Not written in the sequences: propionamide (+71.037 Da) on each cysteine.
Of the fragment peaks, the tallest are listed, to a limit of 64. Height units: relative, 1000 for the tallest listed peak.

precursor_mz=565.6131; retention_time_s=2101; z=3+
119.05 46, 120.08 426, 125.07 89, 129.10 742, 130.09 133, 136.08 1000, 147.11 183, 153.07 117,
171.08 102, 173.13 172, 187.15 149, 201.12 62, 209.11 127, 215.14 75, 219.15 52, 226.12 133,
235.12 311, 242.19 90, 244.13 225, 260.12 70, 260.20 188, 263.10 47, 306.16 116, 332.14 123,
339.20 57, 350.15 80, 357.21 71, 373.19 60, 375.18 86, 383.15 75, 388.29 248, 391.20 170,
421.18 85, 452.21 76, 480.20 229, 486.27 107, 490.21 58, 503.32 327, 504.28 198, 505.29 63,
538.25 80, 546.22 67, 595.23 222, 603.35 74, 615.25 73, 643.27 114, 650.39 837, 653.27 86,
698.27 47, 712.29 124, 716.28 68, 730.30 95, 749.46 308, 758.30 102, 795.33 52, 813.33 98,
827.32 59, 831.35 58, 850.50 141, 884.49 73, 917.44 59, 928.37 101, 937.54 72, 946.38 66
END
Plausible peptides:
* DPHACYSTVFDKLK (0.99)
Mods: only the fixed ones
Elemental formula: C76H115N19O23S
Share of listed intensity explained: 75%
Source protein: Albumin (ALB, P02769)
Residues the ladder does not order: D1-H3
Peak annotations: immonium F (120.08), y1-H2O (129.10), y1-NH3 (130.09), immonium Y (136.08), y1 (147.11), TV-CO internal (173.13), TV internal (201.12), HA internal (209.11), PH internal (235.12), y2-H2O (242.19), DK internal (244.13), y2 (260.20), FD internal (263.10), PHA internal (306.16), b3-H2O (332.14), b3 (350.15), DKL internal (357.21), HAC internal (383.15), y3 (388.29), FDK internal (391.20), b4 (421.18), PHAC internal (480.20), y4 (503.32), HACY internal (546.22), b5 (595.23), PHACY internal (643.27), y5 (650.39), a6 (730.30), y6 (749.46), b6 (758.30), b7-H2O (827.32), y7 (850.50), b8-H2O (928.37), y8 (937.54), b8 (946.38)

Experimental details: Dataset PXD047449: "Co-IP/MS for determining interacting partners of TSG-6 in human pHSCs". Sample source (organism): Homo sapiens. The sample: material: primary hepatic stellate cells; treatment: recombinant His-tagged TSG-6; time: 2 h; extract: anti-His tag co-immunoprecipitation. Cleaved with trypsin. Instrument: Orbitrap Fusion; fragmentation: HCD.